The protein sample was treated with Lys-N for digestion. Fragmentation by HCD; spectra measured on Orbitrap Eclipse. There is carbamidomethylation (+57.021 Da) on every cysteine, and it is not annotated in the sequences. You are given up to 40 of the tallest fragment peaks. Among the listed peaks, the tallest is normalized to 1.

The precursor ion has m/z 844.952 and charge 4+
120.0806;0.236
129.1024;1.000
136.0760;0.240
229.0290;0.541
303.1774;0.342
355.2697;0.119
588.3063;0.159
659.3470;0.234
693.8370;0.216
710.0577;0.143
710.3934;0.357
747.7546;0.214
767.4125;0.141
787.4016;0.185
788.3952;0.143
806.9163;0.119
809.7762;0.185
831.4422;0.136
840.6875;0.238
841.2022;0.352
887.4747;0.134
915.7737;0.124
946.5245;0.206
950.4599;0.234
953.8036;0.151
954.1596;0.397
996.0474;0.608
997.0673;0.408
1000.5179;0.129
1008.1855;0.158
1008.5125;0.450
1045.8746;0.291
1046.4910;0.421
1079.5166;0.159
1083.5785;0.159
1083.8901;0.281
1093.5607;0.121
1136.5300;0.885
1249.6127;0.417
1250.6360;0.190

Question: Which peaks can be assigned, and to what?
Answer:
303.1774 → y3 +GAR
588.3063 → y6 +AVD
659.3470 → y7 +A
787.4016 → y8 +Q
950.4599 → y9 +Y
1079.5166 → y10 +E
1136.5300 → y11 +G
1249.6127 → y12 +L
693.8370 → y13++ +H
953.8036 → y27+++
1008.1855 → y28+++ +Y
1045.8746 → y29+++ +L
1083.5785 → y30+++ +L
355.2697 → b3 +KLL
1250.6360 → b11
946.5245 → b17++
996.0474 → b18++ +V
710.0577 → b19+++ +H
747.7546 → b20+++ +L
809.7762 → b22+++ +GE
954.1596 → b26+++
840.6875 → precursor-NH3++++
120.0806 → immonium F
136.0760 → immonium Y
710.3934 → b19+++ 13C
1008.5125 → y28+++ 13C

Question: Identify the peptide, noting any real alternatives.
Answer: KLLYNNVSNFGRLASTLVHLGEYQAAVDGAR
Conf.: secure, 99%
Not ruled out: n/a

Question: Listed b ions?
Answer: b3, b11, b17, b18, b19, b20, b22 and b26.

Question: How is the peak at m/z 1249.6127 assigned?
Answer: What appears at m/z 1249.6127 is y12, namely the last 12 residues (LGEYQAAVDGAR), charge 1+.